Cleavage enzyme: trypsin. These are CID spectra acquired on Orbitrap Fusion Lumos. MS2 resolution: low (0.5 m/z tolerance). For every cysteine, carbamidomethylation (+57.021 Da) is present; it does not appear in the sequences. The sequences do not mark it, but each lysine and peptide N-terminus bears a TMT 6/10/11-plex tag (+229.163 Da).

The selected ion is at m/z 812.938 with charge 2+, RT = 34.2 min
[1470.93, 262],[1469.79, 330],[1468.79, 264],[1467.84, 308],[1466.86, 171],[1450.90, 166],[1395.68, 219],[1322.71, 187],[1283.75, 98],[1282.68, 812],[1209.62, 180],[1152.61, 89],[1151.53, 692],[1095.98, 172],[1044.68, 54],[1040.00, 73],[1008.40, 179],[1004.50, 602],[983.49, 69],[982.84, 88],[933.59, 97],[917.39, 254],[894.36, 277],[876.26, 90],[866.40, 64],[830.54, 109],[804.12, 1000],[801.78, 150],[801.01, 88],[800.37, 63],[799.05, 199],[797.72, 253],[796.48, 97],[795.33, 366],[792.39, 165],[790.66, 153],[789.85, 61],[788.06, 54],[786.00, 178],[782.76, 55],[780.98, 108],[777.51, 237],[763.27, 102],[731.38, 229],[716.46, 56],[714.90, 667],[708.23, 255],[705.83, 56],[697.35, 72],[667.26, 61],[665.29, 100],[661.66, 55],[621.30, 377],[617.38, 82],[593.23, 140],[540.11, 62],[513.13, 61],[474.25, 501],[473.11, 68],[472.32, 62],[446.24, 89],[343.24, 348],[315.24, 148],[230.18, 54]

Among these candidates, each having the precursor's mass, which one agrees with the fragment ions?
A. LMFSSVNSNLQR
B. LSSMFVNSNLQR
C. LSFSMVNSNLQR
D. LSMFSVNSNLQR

Choice A, LMFSSVNSNLQR.

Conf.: 99%
Fragment ions: a1+ = 315.24; b1+ = 343.24; a2+ = 446.24; b2+ = 474.25; y4-NH3+ = 513.13; a3+ = 593.23; y5+ = 617.38; b3+ = 621.30; b4+ = 708.23; y6+ = 731.38; b5-H2O+ = 777.51; b5+ = 795.33; b5+ isotope = 796.48; precursor-H2O++ = 804.12; y7+ = 830.54; a6+ = 866.40; b6+ = 894.36; y8+ = 917.39; y9+ = 1004.50; b7+ = 1008.40; y10+ = 1151.53; y10+ isotope = 1152.61; b9+ = 1209.62; y11+ = 1282.68; y11+ isotope = 1283.75; b10+ = 1322.71